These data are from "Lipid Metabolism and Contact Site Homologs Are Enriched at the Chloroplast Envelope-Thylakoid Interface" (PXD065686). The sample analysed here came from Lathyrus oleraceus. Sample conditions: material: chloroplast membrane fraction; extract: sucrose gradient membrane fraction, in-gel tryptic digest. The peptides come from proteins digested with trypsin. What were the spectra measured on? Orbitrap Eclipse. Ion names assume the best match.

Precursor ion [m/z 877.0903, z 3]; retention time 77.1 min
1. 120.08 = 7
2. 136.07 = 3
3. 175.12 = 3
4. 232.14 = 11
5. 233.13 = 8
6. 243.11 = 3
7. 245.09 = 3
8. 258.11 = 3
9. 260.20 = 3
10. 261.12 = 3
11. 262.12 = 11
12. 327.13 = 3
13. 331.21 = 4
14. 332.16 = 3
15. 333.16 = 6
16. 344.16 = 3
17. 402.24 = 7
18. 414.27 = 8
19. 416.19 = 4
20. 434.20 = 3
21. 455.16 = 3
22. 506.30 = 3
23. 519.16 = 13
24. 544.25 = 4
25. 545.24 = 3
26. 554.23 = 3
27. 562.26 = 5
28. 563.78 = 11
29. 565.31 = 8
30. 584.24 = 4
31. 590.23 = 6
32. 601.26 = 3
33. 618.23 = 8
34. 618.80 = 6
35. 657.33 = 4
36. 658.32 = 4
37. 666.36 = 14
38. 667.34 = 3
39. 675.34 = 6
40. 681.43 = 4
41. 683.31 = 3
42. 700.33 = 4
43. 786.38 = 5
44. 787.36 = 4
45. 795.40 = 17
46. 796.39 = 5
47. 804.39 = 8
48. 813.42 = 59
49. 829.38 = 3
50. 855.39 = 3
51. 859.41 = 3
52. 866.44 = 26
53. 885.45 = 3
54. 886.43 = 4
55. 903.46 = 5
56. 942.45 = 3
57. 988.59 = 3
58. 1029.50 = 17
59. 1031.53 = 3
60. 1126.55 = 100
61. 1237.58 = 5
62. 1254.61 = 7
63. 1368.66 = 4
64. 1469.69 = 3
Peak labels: 120.08 = imm(F); 136.07 = imm(Y); 175.12 = y1; 232.14 = y2; 233.13 = int PY-CO; 243.11 = int NQ; 245.09 = b2-NH3; 258.11 = int QE; 261.12 = int PY; 262.12 = b2; 331.21 = y3; 332.16 = int PYA; 333.16 = b3; 344.16 = int TNQ; 402.24 = y4; 416.19 = b4-H2O; 434.20 = b4; 544.25 = b5-H2O; 545.24 = b5-NH3; 562.26 = b5; 563.78 = y10++; 565.31 = y5; 618.80 = y11-H2O++; 657.33 = b6-H2O; 658.32 = b6-NH3; 666.36 = y6; 675.34 = b6; 786.38 = b7-H2O; 787.36 = b7-NH3; 795.40 = y7; 804.39 = b7; 855.39 = y15-NH3++; 866.44 = y8; 885.45 = b8-H2O; 886.43 = b8-NH3; 903.46 = b8; 1029.50 = y9; 1126.55 = y10; 1237.58 = y11-NH3; 1254.61 = y11; 1368.66 = y12; 1469.69 = y13
Best candidate: FNATQLEVQETNQPYAETYAVGR (secure)
Modified residues: none; Elemental formula: C115H173N31O40; Mass error: +1.3 ppm; Explained intensity: 70%; Bond coverage: 20 of 22; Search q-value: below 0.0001; Source protein: Large ribosomal subunit protein uL22c (rpl22, P23408); Protein's organism: Pisum sativum; Observed mass: 2628.249 Da; Stretches of unproven order: F1-N2, Q9-E10